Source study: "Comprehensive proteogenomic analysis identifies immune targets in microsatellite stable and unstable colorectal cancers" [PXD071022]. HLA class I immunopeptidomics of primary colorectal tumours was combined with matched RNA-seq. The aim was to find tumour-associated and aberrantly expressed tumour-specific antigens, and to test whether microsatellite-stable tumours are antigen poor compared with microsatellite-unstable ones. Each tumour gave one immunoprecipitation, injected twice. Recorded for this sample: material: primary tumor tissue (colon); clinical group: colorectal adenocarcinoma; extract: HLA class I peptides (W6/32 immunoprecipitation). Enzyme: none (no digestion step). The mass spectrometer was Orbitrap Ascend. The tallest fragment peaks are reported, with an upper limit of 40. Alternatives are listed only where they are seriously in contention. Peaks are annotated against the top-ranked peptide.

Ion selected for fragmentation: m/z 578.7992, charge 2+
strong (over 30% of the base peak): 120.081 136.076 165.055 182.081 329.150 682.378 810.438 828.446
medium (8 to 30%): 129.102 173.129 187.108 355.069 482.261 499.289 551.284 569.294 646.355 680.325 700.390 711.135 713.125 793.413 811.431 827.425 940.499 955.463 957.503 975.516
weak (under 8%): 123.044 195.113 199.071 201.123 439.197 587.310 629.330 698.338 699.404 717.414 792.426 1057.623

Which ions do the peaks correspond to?
  182.081 y1
  329.150 y2
  827.425 y6
  587.310 b5
  700.390 b6
  828.446 b7
  975.516 b8
  439.197 y3-H2O
  199.071 b2-H2O
  569.294 b5-H2O
  682.378 b6-H2O
  810.438 b7-H2O
  811.431 b7-NH3
  957.503 b8-H2O
  173.129 int. SI-CO
  201.123 int. SI
  499.289 int. KELQ
  120.081 immonium F
  136.076 immonium Y

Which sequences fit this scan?
ESIKELQFY
Confidence in the match: confident, 99%
Other contenders: none in contention

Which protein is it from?
Oligoribonuclease, mitochondrial (REXO2, Q9Y3B8), residues 202 to 210.

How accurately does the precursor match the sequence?
The error is +2.3 ppm relative to the theoretical m/z of 578.7979.